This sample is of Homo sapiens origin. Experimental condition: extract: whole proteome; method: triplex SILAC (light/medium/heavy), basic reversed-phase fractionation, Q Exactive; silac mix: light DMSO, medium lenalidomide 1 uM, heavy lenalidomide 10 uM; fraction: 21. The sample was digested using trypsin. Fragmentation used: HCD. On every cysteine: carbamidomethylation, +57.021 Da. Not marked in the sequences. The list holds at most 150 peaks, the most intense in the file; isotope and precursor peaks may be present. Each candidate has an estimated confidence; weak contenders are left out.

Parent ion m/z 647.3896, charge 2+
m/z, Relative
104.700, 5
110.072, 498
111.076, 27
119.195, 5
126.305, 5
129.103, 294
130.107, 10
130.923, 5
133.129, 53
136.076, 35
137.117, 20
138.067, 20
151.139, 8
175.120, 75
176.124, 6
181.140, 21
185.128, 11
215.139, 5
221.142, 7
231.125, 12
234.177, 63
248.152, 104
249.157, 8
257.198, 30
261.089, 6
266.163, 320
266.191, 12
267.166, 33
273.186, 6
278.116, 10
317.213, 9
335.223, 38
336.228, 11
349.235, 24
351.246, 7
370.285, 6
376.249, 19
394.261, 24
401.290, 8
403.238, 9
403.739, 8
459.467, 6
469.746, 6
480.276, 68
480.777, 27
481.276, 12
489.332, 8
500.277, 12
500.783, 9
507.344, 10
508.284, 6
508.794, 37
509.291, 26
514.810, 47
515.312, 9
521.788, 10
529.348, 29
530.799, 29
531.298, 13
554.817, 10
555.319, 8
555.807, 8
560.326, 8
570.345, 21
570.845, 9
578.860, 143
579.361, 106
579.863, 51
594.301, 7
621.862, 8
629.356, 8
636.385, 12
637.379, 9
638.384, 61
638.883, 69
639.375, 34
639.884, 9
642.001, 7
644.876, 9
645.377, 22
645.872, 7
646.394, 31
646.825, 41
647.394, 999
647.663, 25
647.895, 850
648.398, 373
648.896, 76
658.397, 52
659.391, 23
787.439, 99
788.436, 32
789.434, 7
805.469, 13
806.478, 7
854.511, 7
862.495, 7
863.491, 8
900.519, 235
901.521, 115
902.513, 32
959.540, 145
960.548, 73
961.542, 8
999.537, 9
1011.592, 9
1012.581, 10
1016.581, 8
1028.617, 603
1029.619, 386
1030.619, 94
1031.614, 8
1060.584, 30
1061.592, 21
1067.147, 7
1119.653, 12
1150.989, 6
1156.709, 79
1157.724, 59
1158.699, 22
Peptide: HKKLEEQILR (prob. 0.99)
Modified residues: none
Theoretical neutral mass: 1292.7565 Da
Precursor mass error: +6.3 ppm
Organism: Homo sapiens
Measured neutral mass: 1292.765 Da
Order not shown by the fragments: none
Interpreted peaks: 175.120 is y1, 401.290 is y3, 529.348 is y4, 658.397 is y5, 787.439 is y6, 900.519 is y7, 1028.617 is y8, 514.810 is y8^2, 1156.709 is y9, 578.860 is y9^2, 266.163 is b2, 394.261 is b3, 507.344 is b4, 636.385 is b5, 1119.653 is b9, 560.326 is b9^2, 1011.592 is y8-NH3, 570.345 is y9-NH3^2, 248.152 is b2-H2O, 376.249 is b3-H2O, 489.332 is b4-H2O, 638.384 is parent-H2O^2, 638.883 is parent-NH3^2, 647.394 is parent^2, 257.198 is KK internal, 370.285 is KKL internal, 500.277 is KLEE internal, 110.072 is immonium H, 111.076 is immonium H 13C, 176.124 is y1 13C, 249.157 is b2-H2O 13C, 267.166 is b2 13C, 515.312 is y8^2 13C, 570.845 is y9-NH3^2 13C, 579.361 is y9^2 13C, 579.863 is y9^2 13C2, 647.895 is parent^2 13C, 648.398 is parent^2 13C2, 648.896 is parent^2 13C3, 788.436 is y6 13C, 789.434 is y6 13C2, 901.521 is y7 13C, 1029.619 is y8 13C, 1030.619 is y8 13C2, 1031.614 is y8 13C3